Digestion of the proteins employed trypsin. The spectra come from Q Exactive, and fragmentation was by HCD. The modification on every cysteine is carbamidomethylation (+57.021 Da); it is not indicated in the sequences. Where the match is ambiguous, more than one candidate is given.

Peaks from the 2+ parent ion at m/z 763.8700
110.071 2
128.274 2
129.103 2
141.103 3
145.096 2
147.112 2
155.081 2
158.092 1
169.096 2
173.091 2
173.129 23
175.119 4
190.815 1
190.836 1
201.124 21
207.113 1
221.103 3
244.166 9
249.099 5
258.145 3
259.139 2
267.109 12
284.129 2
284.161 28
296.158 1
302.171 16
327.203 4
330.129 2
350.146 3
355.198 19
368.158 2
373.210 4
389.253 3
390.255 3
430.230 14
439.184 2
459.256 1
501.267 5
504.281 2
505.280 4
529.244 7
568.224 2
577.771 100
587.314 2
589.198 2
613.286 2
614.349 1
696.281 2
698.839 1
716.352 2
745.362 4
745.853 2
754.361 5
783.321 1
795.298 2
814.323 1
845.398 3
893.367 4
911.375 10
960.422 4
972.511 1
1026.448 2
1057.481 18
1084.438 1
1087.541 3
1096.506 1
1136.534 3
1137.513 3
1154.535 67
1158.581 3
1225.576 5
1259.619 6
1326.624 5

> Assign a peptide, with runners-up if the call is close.
SITAPPDEEQSQPK
P(correct): 99%

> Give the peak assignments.
129.103 = y1-H2O, 141.103 = int. AP-CO, 145.096 = int. TA-CO, 147.112 = y1, 155.081 = int. TA-H2O, 169.096 = int. AP, 173.091 = int. TA, 173.129 = a2, 201.124 = b2, 244.166 = y2, 284.161 = b3-H2O, 302.171 = b3, 355.198 = b4-H2O, 373.210 = b4, 439.184 = int. PPDE, 459.256 = y4, 529.244 = y9^2, 568.224 = int. PPDEE, 577.771 = y10^2, 587.314 = y5, 613.286 = y11^2, 696.281 = int. PPDEEQ, 716.352 = y6, 845.398 = y7, 960.422 = y8, 1057.481 = y9, 1136.534 = y10-H2O, 1137.513 = b11-H2O, 1154.535 = y10, 1225.576 = y11, 1326.624 = y12

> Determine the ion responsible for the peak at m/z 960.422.
The signal at m/z 960.422 is annotated y8: the last 8 residues (DEEQSQPK), charge 1+.

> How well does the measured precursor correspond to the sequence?
Against the calculated m/z of 763.8703, the error is -0.4 ppm.

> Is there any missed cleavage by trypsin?
None.